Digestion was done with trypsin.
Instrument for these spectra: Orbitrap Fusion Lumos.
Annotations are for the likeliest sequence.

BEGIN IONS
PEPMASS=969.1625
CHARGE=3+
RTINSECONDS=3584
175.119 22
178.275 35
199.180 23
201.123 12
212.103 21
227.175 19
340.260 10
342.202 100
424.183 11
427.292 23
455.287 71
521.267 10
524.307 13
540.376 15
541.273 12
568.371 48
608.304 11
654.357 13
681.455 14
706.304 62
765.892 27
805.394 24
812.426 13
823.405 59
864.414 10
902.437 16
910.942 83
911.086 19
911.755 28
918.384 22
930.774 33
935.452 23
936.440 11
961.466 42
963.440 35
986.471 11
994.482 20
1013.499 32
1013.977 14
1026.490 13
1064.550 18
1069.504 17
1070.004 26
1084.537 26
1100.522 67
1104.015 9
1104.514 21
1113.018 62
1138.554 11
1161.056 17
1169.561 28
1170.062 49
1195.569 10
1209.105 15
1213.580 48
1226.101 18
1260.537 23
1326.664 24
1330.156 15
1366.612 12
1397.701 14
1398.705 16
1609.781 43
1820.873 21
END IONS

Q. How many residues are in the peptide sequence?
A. Its length is 27 residues.

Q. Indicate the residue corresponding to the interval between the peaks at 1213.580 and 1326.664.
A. Gap of 113.084 observed, consistent with residue mass 113.084 for leucine or isoleucine (L/I).

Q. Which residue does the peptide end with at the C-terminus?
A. Lysine (K).

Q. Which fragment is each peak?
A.
| m/z | ion |
|---|---|
| 541.27 | y4 |
| 654.36 | y5 +I |
| 812.43 | y7 +GT |
| 1013.50 | y9 +SN |
| 1084.54 | y10 +A |
| 1213.58 | y11 +E |
| 1326.66 | y12 +I |
| 1397.70 | y13 +A |
| 1609.78 | y15 +PD |
| 805.39 | y15²⁺ |
| 1820.87 | y17 +PN |
| 910.94 | y17²⁺ |
| 961.47 | y18²⁺ +T |
| 1069.50 | y20²⁺ +SE |
| 1113.02 | y21²⁺ +S |
| 1169.56 | y22²⁺ +L |
| 1226.10 | y23²⁺ +L |
| 227.18 | b2 +IL |
| 342.20 | b3 +D |
| 455.29 | b4 +I |
| 568.37 | b5 +L |
| 681.46 | b6 +L |
| 1195.57 | y11-H2O |
| 902.44 | y17-NH3²⁺ |
| 1104.02 | y21-H2O²⁺ |
| 1104.51 | y21-NH3²⁺ |
| 1161.06 | y22-NH3²⁺ |
| 199.18 | a2 |
| 427.29 | a4 |
| 540.38 | a5 |
| 201.12 | int LS |
| 212.10 | int PN |
| 340.26 | int ILL |
| 424.18 | int PNPD |
| 608.30 | int PNPDAI |
| 1070.00 | y20²⁺ M+1 |
| 1170.06 | y22²⁺ M+1 |
| 1398.71 | y13 M+1 |

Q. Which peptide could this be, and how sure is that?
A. ILDILLSSETPNPDAIEASNGTIQEHK (99%)